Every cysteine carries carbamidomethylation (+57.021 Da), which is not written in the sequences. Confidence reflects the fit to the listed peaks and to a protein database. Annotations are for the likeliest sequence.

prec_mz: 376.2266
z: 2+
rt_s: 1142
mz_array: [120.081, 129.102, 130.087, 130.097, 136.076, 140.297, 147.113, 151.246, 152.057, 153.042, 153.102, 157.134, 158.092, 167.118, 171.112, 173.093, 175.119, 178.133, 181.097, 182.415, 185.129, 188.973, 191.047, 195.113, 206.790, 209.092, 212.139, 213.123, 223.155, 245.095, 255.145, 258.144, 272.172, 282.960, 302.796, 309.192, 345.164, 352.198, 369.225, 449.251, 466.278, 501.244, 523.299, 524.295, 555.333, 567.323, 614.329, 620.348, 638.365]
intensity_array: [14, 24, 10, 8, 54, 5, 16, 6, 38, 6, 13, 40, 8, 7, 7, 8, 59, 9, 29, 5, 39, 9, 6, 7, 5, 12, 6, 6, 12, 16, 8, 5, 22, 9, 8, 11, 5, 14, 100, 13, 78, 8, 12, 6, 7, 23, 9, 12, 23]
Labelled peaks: 175.12 -> y1 +R | 272.17 -> y2 +P | 369.23 -> y3 +P | 466.28 -> y4 +P | 567.32 -> y5 +T | 638.37 -> y6 +A | 185.13 -> b2 +IA | 158.09 -> y1-NH3 | 255.15 -> y2-NH3 | 352.20 -> y3-NH3 | 449.25 -> y4-NH3 | 620.35 -> y6-H2O | 167.12 -> b2-H2O | 157.13 -> a2 | 173.09 -> internal AT | 195.11 -> internal PP
Hits:
  IATPPPR (prob. 99%)
Mods: none
Calculated monoisotopic mass: 750.4388 Da
Error: -0.2 ppm
Cleavages seen: 6 of 6
From protein: Na(+)-translocating NADH-quinone reductase subunit F (nqrF, B4EUT9)
Position in protein: 230-236
Organism: Proteus mirabilis
Observed mass: 750.439 Da

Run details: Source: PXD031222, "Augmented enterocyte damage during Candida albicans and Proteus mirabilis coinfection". Organisms in this study: Candida albicans and Proteus mirabilis HI4320. Recorded for this sample: strain: HI4320; medium: KBM cell culture medium; treatment: none (unconditioned medium); time: 5 h. Protein cleavage by trypsin. Instrument used: Q Exactive HF.